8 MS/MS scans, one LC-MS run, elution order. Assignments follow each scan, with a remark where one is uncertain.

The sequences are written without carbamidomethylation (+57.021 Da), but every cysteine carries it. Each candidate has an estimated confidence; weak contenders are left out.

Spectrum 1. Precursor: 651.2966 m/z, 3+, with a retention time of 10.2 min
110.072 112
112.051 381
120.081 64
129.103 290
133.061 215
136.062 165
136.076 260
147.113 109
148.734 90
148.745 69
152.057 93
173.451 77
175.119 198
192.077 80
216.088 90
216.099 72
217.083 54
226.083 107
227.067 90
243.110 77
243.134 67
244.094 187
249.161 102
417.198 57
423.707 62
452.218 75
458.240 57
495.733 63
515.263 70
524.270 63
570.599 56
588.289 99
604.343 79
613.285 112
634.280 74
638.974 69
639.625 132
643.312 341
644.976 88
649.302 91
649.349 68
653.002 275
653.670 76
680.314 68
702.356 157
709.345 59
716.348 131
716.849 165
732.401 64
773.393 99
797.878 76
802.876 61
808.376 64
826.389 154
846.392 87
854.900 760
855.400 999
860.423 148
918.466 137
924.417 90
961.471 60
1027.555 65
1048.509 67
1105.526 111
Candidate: N[+0.9840]QGGYQQRPNQGGYNNR
Confidence in the match: strong, 85%
Alternatives: NQ[+0.9840]GGYQQRPNQGGYNNR - very weak, 15%
The doubt is over which residue is modified.
Formula: C79H118N30O29
Error: -0.1 ppm
Ions assigned for the leading candidate: Y immonium 136.076, y1 175.119, a2 216.099, b2-H2O 226.083, b2-NH3 227.067, int(QGG) 243.110, b2 244.094, y10^2 588.289, y6 680.314, y12^2 716.348, y12^2+i 716.849, y13^2 797.878, y7 808.376, y14^2 826.389, y15-NH3^2 846.392, y15^2 854.900, y15^2+i 855.400

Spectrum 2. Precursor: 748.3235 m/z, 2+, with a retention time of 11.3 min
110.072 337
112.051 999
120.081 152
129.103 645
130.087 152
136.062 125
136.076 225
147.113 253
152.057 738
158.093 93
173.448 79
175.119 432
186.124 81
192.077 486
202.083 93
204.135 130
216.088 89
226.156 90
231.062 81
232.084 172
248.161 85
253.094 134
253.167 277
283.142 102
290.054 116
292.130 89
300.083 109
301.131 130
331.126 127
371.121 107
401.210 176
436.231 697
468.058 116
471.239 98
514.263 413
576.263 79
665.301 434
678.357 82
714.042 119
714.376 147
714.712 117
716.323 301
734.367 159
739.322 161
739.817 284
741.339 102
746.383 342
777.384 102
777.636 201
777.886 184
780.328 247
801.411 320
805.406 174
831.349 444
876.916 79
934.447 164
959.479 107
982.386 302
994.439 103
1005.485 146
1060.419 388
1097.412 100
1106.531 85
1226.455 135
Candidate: LREDSDDNDNFR
Confidence in the match: moderate, 75%
Ions assigned: F immonium 120.081, y1-NH3 158.093, y1 175.119, b2-NH3 253.167, y3 436.231, b4 514.263, y5 665.301, b6 716.323, prec-H2O^2 739.322, prec-NH3^2 739.817, y6 780.328, b7 831.349, y8 982.386, b9 1060.419, y9 1097.412, y10 1226.455

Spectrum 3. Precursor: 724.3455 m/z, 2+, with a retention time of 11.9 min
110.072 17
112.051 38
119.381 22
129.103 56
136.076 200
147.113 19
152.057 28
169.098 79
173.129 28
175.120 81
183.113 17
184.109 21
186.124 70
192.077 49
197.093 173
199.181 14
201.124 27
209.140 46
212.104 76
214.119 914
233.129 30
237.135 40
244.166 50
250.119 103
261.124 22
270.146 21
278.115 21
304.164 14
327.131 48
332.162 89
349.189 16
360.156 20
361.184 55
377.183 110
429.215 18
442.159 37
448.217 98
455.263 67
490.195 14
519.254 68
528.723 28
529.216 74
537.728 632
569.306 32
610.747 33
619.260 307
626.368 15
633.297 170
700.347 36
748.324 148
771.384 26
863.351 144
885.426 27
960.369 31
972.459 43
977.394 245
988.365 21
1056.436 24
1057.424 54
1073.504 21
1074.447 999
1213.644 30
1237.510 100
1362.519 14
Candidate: LSSSTSNAMNPNPK
Confidence in the match: strong, 90%
Formula: C58H98N18O23S
Error: -0.6 ppm
Specificity: one end was not made by the enzyme
Ions assigned: y1-H2O 129.103, y1 147.113, a2 173.129, b2-H2O 183.113, b2 201.124, y2 244.166, b3-H2O 270.146, y4 455.263, y5 569.306, y6 700.347, y7 771.384, y8 885.426, y9 972.459, y10 1073.504

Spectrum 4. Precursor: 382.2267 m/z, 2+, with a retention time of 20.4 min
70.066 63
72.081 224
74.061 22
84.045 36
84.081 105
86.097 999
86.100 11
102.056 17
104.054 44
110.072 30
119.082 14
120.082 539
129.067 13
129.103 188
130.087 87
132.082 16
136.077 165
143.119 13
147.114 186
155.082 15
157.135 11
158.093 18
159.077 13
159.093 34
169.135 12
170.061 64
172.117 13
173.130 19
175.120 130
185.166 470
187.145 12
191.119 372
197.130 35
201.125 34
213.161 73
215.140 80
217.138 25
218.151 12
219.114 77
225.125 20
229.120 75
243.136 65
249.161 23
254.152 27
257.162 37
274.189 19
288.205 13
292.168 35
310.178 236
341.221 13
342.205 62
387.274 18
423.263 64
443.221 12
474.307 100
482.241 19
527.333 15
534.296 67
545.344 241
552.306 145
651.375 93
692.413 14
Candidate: AFASIVR
Confidence in the match: strong, 90%
Formula: C35H58N10O9
Error: +0.0 ppm
Ions assigned: V immonium 72.081, L/I immonium 86.097, F immonium 120.082, y1-NH3 158.093, int(AS) 159.077, int(SI-CO) 173.130, y1 175.120, int(IV-CO) 185.166, a2 191.119, int(SI) 201.125, int(IV) 213.161, b2 219.114, y2-NH3 257.162, y2 274.189, y3 387.274, y4 474.307, y5-H2O 527.333, y5 545.344, y6 692.413

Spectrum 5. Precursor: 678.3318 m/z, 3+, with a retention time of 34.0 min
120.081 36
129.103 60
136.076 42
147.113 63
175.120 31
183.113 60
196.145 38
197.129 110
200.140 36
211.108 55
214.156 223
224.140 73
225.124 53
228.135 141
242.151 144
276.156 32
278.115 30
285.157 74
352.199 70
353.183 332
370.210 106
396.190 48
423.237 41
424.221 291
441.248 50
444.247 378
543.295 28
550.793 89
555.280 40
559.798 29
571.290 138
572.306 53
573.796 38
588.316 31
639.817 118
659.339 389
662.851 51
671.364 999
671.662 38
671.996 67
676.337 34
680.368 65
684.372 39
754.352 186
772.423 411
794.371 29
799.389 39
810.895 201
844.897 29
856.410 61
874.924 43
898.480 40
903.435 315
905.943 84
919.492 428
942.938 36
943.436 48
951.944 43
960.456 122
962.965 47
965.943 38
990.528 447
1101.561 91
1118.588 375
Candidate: LNGQINDLRGELSNCSSR
Confidence in the match: strong, 90%
Formula: C80H137N29O31S
Error: -1.0 ppm
Specificity: one end was not made by the enzyme
Ions assigned: y1 175.120, a2 200.140, b2-NH3 211.108, b2 228.135, b3 285.157, b4-NH3 396.190, y11^2 639.817, y13^2 754.352, y14^2 810.895, y15^2 874.924, y16^2 903.435, y17-NH3^2 951.944, y17^2 960.456

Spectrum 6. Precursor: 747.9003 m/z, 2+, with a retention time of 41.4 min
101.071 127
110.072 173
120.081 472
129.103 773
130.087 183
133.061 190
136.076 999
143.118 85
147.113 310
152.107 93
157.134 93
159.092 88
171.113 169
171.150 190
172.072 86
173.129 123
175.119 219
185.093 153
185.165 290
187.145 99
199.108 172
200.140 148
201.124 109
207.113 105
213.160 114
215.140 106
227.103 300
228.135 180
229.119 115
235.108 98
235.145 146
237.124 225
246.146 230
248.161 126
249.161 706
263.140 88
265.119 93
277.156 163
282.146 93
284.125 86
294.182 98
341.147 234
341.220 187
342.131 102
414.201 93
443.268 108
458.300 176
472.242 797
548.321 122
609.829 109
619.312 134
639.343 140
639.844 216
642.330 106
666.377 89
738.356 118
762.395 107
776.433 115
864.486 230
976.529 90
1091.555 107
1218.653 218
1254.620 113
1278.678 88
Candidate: YIGSNAILDKWSK
Confidence in the match: moderate, 80%
Ions assigned: y1-H2O 129.103, y1-NH3 130.087, Y immonium 136.076, y1 147.113, W immonium 159.092, a2 249.161, b2 277.156, y4 548.321, y11^2 609.829, y12^2 666.377, y6 776.433, y11 1218.653

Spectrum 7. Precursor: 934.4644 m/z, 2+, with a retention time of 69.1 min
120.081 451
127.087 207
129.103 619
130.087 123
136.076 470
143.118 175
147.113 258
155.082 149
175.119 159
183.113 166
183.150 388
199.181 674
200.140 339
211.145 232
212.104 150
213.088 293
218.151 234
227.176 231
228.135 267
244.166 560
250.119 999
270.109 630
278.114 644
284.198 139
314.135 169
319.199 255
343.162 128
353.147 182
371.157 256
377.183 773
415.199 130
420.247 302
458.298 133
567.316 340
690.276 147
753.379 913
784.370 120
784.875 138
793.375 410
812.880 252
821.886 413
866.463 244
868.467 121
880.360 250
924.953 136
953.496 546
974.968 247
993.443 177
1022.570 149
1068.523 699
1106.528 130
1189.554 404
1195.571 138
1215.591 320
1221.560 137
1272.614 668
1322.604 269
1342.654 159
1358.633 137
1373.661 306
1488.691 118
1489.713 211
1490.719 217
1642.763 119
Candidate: QVFGITDLICSSEAGNR with an M+1 precursor
Confidence in the match: strong, 85%
Alternatives: MVREGEAAALSRM[+15.9949]MTAK - very weak, 5%
More than one sequence is compatible with the scan.
Formula: C78H127N23O28S
Ions assigned for the leading candidate: F immonium 120.081, y1 175.119, a2 200.140, b2 228.135, b4-NH3 415.199, y8 880.360, prec-H2O^2 924.953, y9 993.443, y10 1106.528, y11 1221.560, y12 1322.604

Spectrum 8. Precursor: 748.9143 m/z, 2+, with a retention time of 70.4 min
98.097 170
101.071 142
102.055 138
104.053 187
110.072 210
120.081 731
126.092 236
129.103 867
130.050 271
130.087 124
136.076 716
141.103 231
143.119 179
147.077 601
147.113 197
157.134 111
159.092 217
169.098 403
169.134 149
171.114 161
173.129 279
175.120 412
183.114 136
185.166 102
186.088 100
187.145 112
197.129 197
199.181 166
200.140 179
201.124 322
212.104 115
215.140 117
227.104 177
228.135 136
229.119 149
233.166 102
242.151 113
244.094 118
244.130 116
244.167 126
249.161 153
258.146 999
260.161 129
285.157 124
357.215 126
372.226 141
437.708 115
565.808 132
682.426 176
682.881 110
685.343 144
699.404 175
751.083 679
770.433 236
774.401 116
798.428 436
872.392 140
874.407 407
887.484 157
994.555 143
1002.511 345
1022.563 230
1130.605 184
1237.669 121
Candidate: DRVWQIPVSVGLQ
Confidence in the match: moderate, 75%
Ions assigned: Q immonium 101.071, y1-NH3 130.050, y1 147.077, W immonium 159.092, y2-H2O 242.151, y2 260.161, y12-NH3^2 682.881, b5 685.343, y7 699.404, a6 770.433, b6 798.428, b8 994.555, b11 1237.669

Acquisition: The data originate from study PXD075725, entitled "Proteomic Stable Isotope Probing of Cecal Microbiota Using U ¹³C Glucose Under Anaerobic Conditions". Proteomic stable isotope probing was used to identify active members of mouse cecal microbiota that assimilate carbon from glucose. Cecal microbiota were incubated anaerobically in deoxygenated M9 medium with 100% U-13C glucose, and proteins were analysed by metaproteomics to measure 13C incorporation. Proteins extracted from anaerobic cultures, FASP trypsin digestion (30 kDa filters), desalted; 1 µg peptides on XSelect CSH C18 nanoLC, 90 min gradient, Orbitrap Fusion DDA, HCD MS2 at 30,000 resolution, 5 m/z isolation window. Recorded for this sample: organism: mouse cecal microbiota; treatment: 100% U-13C glucose labelling; medium: deoxygenated M9 medium with 0.3 g/L sodium thioglycolate; setting: anaerobic incubation. Protease used: trypsin. Mass spectrometer Orbitrap Fusion Lumos, fragmentation HCD.